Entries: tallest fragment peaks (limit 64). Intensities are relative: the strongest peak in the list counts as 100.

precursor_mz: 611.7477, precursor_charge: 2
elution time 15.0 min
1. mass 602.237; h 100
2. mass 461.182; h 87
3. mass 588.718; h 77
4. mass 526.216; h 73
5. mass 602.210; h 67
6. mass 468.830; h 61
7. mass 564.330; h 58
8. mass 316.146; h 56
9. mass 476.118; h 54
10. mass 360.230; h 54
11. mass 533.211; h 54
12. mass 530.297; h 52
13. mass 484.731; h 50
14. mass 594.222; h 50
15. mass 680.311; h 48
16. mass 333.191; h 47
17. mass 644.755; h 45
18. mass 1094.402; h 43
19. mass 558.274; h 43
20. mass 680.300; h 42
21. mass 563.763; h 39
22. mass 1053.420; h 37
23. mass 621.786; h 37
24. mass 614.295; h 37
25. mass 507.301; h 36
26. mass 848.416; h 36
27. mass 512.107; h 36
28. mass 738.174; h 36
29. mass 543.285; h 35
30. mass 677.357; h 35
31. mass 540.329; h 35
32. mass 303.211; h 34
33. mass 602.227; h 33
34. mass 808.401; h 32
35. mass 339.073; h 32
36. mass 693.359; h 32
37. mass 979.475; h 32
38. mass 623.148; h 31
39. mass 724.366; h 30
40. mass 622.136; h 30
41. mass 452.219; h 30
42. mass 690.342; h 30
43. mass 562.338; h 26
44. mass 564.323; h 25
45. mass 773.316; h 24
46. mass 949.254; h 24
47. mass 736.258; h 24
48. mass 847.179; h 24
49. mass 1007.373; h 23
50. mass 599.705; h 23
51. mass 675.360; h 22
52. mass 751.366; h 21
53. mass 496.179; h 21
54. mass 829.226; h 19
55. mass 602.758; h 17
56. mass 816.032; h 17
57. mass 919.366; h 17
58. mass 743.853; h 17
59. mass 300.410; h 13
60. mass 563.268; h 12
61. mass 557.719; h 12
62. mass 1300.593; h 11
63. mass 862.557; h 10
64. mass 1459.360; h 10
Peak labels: y2 +RK at 303.211; y3 +G at 360.230; y4 +F at 507.301; y5 +G at 564.323; y6 +E at 693.359; y7 +D at 808.401; y8²⁺ +Y[Phospho] at 526.216; y6-H2O at 675.360; b4-H2O at 512.107
Best candidate: GNY[Phospho]DEGFGRK
Est. probability: 0.90
PTMs: phosphorylation on Y3 | Formula: C49H72N15O20P | Calculated monoisotopic mass: 1221.4816 Da | Error: -0.6 ppm | Explained intensity: 15% | Bond coverage: 7 of 9 | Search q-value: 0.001 | From protein: LIM domain-containing protein 2 (LIMD2, Q9BT23) | Protein positions: 100-109 | Taxon: Homo sapiens | Precursor neutral mass: 1221.481 Da

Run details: The material is from Homo sapiens. Sample conditions: strain: HEK293T; material: cell lysate; extract: TiO2 phosphopeptide enrichment. Proteolysis was carried out with trypsin.